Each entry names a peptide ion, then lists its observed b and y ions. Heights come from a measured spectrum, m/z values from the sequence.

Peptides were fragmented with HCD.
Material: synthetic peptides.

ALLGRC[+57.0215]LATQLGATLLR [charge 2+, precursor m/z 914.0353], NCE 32
175.119 | 1.00 "y1"
185.128 | 0.27 "b2"
288.203 | 0.10 "y2"
401.287 | 0.10 "y3"
502.335 | 0.07 "y4"
511.335 | 0.20 "b5"
542.800 | 0.11 "b10++"
599.342 | 0.19 "b11++"
627.853 | 0.13 "b12++"
630.393 | 0.30 "y6"
671.366 | 0.14 "b6"
713.895 | 0.08 "b14++"
743.477 | 0.18 "y7"
765.433 | 0.12 "y14++"
855.487 | 0.15 "b8"
871.536 | 0.22 "y8"
956.535 | 0.20 "b9"
972.584 | 0.32 "y9"
1043.621 | 0.37 "y10"
1084.593 | 0.22 "b10"
1156.705 | 0.26 "y11"
1197.677 | 0.18 "b11"
1254.699 | 0.08 "b12"
1316.735 | 0.44 "y12"
1325.736 | 0.16 "b13"
1426.783 | 0.11 "b14"
1539.868 | 0.08 "b15"
1652.952 | 0.23 "b16"

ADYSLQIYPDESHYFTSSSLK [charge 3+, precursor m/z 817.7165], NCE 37
147.113 | 0.42 "y1"
187.071 | 0.28 "b2"
260.197 | 0.21 "y2"
347.229 | 0.18 "y3"
350.135 | 0.22 "b3"
434.261 | 0.15 "y4"
437.167 | 0.18 "b4"
521.293 | 0.21 "y5"
535.269 | 0.11 "y9++"
550.251 | 0.06 "b5"
578.785 | 0.08 "y10++"
622.341 | 0.33 "y6"
643.307 | 0.15 "y11++"
678.309 | 0.05 "b6"
700.820 | 0.15 "y12++"
749.346 | 1.00 "y13++"
769.409 | 0.51 "y7"
830.878 | 0.34 "y14++"
887.420 | 0.02 "y15++"
932.472 | 0.55 "y8"
1051.507 | 0.03 "y18++"
1051.510 | 0.03 "b9"
1069.531 | 0.29 "y9"
1156.563 | 0.22 "y10"
1285.606 | 0.14 "y11"
1382.611 | 0.02 "b12"
1400.633 | 0.15 "y12"
1497.686 | 0.59 "y13"
1660.749 | 0.11 "y14"
1773.833 | 0.02 "y15"

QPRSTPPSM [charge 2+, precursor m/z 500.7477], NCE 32
150.058 | 0.68 "y1"
237.090 | 0.17 "y2"
334.143 | 0.37 "y3"
334.180 | 0.24 "b6++"
382.706 | 0.17 "b7++"
426.222 | 0.13 "b8++"
431.196 | 0.94 "y4"
570.299 | 1.00 "b5"
851.437 | 0.33 "b8"
872.429 | 0.21 "y8"

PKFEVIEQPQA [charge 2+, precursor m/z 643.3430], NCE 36
218.114 | 0.22 "y2"
226.155 | 0.27 "b2"
315.166 | 1.00 "y3"
357.713 | 0.01 "b6++"
373.223 | 0.13 "b3"
422.234 | 0.02 "b7++"
443.225 | 0.01 "y4"
486.263 | 0.03 "b8++"
502.266 | 0.22 "b4"
601.334 | 0.35 "b5"
685.352 | 0.01 "y6"
714.419 | 0.29 "b6"
843.461 | 0.18 "b7"
971.520 | 0.29 "b8"